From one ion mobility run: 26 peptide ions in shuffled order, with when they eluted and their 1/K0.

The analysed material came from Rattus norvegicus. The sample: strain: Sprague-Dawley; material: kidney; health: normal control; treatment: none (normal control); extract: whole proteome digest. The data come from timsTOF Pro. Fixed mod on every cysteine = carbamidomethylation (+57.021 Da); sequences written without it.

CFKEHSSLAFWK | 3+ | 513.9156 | 37.2 min | 0.792
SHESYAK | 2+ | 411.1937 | 4.6 min | 0.787
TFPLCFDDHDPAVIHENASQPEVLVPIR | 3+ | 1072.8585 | 76.2 min | 1.125
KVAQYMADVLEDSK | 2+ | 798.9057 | 43.6 min | 1.081
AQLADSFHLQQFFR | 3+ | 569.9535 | 72.3 min | 0.876
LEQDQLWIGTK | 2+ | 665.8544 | 48.6 min | 0.973
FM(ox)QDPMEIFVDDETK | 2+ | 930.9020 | 72.3 min | 1.146
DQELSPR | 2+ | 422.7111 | 9.8 min | 0.817
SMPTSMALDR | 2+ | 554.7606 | 31.7 min | 0.888
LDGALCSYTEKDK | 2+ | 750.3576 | 21.2 min | 1.094
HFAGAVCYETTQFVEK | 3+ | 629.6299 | 42.2 min | 0.951
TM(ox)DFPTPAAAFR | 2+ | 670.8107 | 52.0 min | 0.977
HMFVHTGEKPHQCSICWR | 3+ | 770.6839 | 20.7 min | 0.977
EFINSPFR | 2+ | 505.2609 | 47.0 min | 0.842
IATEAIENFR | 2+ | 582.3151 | 39.2 min | 0.914
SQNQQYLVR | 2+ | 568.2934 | 16.8 min | 0.905
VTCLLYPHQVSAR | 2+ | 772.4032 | 33.6 min | 1.079
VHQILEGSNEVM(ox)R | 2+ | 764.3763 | 17.0 min | 1.037
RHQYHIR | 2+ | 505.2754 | 6.3 min | 0.881
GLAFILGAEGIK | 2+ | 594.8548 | 75.0 min | 0.905
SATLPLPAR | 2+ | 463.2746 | 35.5 min | 0.809
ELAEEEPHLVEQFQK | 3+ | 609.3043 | 44.3 min | 0.903
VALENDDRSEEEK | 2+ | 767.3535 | 8.8 min | 1.067
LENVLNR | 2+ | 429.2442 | 21.0 min | 0.811
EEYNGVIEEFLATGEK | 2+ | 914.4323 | 78.5 min | 1.135
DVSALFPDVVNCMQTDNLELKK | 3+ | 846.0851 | 78.8 min | 1.044